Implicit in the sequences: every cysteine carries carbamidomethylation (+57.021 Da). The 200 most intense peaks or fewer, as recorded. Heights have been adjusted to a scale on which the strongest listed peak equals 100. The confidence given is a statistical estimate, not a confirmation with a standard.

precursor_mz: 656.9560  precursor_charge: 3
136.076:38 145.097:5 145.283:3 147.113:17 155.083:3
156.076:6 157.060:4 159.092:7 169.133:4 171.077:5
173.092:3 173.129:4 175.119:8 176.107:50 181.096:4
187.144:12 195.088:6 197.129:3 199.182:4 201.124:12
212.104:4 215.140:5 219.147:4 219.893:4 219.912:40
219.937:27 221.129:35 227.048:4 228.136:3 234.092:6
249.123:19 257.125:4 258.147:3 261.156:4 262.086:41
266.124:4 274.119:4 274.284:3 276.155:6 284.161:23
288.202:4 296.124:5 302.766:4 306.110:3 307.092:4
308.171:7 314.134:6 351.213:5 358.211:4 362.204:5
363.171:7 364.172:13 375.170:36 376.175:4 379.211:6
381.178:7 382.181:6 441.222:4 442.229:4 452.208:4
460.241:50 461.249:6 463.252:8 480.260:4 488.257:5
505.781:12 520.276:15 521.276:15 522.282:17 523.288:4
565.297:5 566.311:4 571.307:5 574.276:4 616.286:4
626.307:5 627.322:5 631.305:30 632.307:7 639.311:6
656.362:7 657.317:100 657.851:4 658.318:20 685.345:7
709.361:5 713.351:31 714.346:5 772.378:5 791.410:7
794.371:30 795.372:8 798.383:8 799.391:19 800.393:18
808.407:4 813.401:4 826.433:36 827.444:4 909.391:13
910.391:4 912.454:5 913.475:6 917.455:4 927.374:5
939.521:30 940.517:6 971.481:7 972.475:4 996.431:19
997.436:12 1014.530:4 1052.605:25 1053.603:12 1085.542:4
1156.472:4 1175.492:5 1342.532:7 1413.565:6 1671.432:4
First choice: FTIGHAWCSDYGNPSEK (0.99)
Modifications: only the fixed ones
Chemical formula: C87H121N23O28S
Monoisotopic mass: 1967.8472 Da
Precursor mass error: -0.5 ppm
Observed mass: 1967.846 Da
Assigned peaks:
136.076 → immonium Y
147.113 → y(1)
159.092 → immonium W
173.092 → y(3)-H2O(2+)
221.129 → a(2)
249.123 → b(2)
258.147 → y(2)-H2O
266.124 → int GHA
276.155 → y(2)
296.124 → int PSE-H2O
308.171 → int IGH
314.134 → int PSE
362.204 → b(3)
442.229 → y(4)-H2O
460.241 → y(4)
461.249 → y(4) isotope
574.276 → y(5)
627.322 → b(6)
631.305 → y(6)
632.307 → y(6) isotope
794.371 → y(7)
795.372 → y(7) isotope
813.401 → b(7)
909.391 → y(8)
910.391 → y(8) isotope
996.431 → y(9)
997.436 → y(9) isotope
1156.472 → y(10)
1175.492 → b(10)
1342.532 → y(11)
1413.565 → y(12)

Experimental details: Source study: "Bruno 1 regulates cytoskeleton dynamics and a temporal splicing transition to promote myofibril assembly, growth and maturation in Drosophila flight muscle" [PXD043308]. Species of origin: Drosophila melanogaster. Experimental condition: material: flight muscle. Digestion enzyme: trypsin. MS/MS on Q Exactive HF, fragmentation by HCD.